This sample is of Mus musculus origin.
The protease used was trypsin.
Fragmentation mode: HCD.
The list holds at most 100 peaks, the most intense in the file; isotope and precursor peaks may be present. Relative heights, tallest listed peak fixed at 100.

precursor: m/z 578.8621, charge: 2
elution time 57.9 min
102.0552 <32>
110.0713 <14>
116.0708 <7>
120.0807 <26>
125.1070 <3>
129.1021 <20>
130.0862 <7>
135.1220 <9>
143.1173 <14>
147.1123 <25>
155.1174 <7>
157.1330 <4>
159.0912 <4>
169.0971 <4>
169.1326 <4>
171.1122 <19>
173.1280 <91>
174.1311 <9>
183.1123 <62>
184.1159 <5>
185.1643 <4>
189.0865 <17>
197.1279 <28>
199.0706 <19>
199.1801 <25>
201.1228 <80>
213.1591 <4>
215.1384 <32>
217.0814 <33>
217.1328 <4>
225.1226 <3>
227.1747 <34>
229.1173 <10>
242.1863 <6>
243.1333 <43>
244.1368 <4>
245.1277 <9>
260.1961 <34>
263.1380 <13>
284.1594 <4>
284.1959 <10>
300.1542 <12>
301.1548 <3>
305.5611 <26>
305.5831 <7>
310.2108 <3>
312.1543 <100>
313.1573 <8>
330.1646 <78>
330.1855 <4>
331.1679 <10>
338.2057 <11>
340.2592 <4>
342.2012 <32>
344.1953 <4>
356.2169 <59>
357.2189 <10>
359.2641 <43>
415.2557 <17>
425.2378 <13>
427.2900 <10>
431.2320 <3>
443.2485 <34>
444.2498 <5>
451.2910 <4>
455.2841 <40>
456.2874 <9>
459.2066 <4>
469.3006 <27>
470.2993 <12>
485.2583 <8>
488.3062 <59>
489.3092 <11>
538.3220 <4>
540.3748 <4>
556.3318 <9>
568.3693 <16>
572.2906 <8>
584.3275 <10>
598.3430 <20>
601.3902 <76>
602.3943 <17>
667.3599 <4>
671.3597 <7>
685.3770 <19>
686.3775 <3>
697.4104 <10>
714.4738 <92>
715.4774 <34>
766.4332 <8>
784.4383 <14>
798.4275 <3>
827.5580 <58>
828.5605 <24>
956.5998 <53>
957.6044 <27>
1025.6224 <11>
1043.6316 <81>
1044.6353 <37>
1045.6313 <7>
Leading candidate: ISEIIIEVLK (prob. 0.99)
Mods: none
Elemental formula: C54H97N11O16
Matched intensity: 81%
Cleavages seen: 9 of 9
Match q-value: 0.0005
Protein: Myoglobin (Mb, P04247)
Species: Mus musculus
Termini: one end was not made by the enzyme
Residues the ladder does not order: none
Matched peaks: 102.0552 (immonium E) | 129.1021 (y1-H2O) | 130.0862 (y1-NH3) | 147.1123 (y1) | 173.1280 (a2) | 174.1311 (a2 13C) | 183.1123 (b2-H2O) | 184.1159 (b2-H2O 13C) | 185.1643 (int VL-CO) | 189.0865 (int SE-CO) | 199.0706 (int SE-H2O) | 199.1801 (int II-CO) | 201.1228 (b2) | 213.1591 (int VL) | 215.1384 (int EI-CO) | 217.0814 (int SE) | 225.1226 (int EI-H2O) | 227.1747 (int II) | 229.1173 (int EV) | 242.1863 (y2-H2O) | 243.1333 (int EI) | 244.1368 (int EI 13C) | 260.1961 (y2) | 312.1543 (b3-H2O) | 313.1573 (b3-H2O 13C) | 330.1646 (b3) | 331.1679 (b3 13C) | 338.2057 (int EII-H2O) | 340.2592 (int III) | 342.2012 (int IEV) | 356.2169 (int EII) | 357.2189 (int EII 13C) | 359.2641 (y3) | 415.2557 (a4) | 425.2378 (b4-H2O) | 443.2485 (b4) | 444.2498 (b4 13C) | 455.2841 (int IIEV) | 456.2874 (int IIEV 13C) | 469.3006 (int EIII) | 470.2993 (y4-H2O) | 488.3062 (y4) | 489.3092 (y4 13C) | 538.3220 (b5-H2O) | 556.3318 (b5) | 601.3902 (y5) | 602.3943 (y5 13C) | 714.4738 (y6) | 715.4774 (y6 13C) | 827.5580 (y7) | 828.5605 (y7 13C) | 956.5998 (y8) | 957.6044 (y8 13C) | 1025.6224 (y9-H2O) | 1043.6316 (y9) | 1044.6353 (y9 13C) | 1045.6313 (y9 13C2)